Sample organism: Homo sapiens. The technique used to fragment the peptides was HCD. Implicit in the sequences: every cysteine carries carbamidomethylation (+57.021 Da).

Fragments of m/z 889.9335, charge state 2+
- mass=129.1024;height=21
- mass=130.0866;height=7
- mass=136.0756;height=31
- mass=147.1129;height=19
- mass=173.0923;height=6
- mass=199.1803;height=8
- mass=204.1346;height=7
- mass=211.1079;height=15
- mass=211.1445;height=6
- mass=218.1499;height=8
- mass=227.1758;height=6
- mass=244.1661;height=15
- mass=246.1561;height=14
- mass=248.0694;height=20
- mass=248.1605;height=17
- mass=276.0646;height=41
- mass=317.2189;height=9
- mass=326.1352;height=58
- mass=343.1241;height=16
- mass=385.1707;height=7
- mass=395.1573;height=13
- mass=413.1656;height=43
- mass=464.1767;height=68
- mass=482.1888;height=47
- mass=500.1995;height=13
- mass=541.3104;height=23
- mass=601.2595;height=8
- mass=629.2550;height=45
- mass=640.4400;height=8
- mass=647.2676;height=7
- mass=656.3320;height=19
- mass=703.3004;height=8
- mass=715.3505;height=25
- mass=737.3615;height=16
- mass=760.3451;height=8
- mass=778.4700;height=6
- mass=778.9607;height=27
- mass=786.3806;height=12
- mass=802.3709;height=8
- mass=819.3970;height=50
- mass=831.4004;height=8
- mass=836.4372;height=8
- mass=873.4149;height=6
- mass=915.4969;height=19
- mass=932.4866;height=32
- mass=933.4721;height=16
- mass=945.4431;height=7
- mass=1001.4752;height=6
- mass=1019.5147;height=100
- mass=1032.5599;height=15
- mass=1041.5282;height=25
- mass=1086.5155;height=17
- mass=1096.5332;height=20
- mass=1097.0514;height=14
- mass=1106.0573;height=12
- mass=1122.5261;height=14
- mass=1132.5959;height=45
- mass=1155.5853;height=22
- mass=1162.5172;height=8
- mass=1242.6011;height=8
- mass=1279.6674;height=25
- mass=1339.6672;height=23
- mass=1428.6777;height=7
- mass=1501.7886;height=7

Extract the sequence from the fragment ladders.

Converting the precursor at m/z 889.9335 (2+) to neutral mass gives 1777.852 Da.

y series from the C-terminal end, starting value H2O + H+ (19.018):
y1 147.1129: +128.0951 = K
y2 218.1499: +71.0370 = A
y3 317.2189: +99.0690 = V
y5 541.3104: +224.0915 = a gap, perhaps H + S
y6 656.3320: +115.0216 = D
y7 819.3970: +163.0650 = Y
y8 932.4866: +113.0896 = L/I
y9 1019.5147: +87.0281 = S
y10 1132.5959: +113.0812 = L/I
y11 1279.6674: +147.0715 = F
From the final y ion to the full peptide (MH+): 499.19 = a gap, left open

The b ions, taken from the N-terminus, build up from a proton (1.007):
b? 211.1079: +210.1006 = a gap, left open
b? 326.1352: +115.0273 = D
b? 413.1656: +87.0304 = S
b? 500.1995: +87.0339 = S
b? 647.2676: +147.0681 = F
b? 760.3451: +113.0775 = L/I

What the steps support is <210.1006>DSSFLSLYD<224.0915>VAK; they leave the rest open. Any L could be I.

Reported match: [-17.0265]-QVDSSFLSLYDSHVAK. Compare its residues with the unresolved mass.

210.1006 Da is [-17.0265]-QV, whose residues add up to 210.100.
224.0915 Da is SH, whose residues add up to 224.091.
The peptide's calculated mass is 1777.852 Da.

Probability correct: 99%
Fragment matches:
* 147.1129 = y1 +K
* 218.1499 = y2 +A
* 317.2189 = y3 +V
* 541.3104 = y5 +SH
* 656.3320 = y6 +D
* 819.3970 = y7 +Y
* 932.4866 = y8 +L
* 1019.5147 = y9 +S
* 1132.5959 = y10 +L
* 1279.6674 = y11 +F
* 211.1079 = b2 +[-17.0265]-QV
* 326.1352 = b3 +D
* 413.1656 = b4 +S
* 500.1995 = b5 +S
* 647.2676 = b6 +F
* 760.3451 = b7 +L
* 129.1024 = y1-H2O
* 130.0866 = y1-NH3
* 802.3709 = y7-NH3
* 395.1573 = b4-H2O
* 482.1888 = b5-H2O
* 629.2550 = b6-H2O
* 385.1707 = a4
* 136.0756 = immonium Y